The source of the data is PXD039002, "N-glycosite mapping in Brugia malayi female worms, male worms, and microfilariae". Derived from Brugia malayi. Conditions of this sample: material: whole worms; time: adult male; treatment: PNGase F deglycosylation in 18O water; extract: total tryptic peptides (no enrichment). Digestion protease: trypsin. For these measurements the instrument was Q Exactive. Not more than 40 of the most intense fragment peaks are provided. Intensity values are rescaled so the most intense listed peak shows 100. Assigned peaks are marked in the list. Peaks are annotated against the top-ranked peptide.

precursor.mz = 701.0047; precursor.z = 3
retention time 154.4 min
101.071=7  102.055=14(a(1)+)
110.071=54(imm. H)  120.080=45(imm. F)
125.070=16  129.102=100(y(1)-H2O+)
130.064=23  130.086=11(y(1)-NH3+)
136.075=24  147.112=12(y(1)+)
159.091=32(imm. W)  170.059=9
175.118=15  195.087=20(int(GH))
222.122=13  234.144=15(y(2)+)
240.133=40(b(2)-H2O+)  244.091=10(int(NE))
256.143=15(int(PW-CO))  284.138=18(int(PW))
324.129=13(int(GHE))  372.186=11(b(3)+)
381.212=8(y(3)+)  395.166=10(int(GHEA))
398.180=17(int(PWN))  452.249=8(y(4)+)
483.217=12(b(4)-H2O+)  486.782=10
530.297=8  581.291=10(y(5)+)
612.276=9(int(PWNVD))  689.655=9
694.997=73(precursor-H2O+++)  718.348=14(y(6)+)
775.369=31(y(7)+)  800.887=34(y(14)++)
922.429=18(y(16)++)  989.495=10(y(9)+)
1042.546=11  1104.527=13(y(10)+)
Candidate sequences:
#1 EKNEPWNVDTIGHEAFSK (firm)
Mods: none | Monoisotopic mass: 2099.9912 Da | Share of listed intensity explained: 82% | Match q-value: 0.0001 | Order not shown by the fragments: E1-K2, P5-V8, T10-I11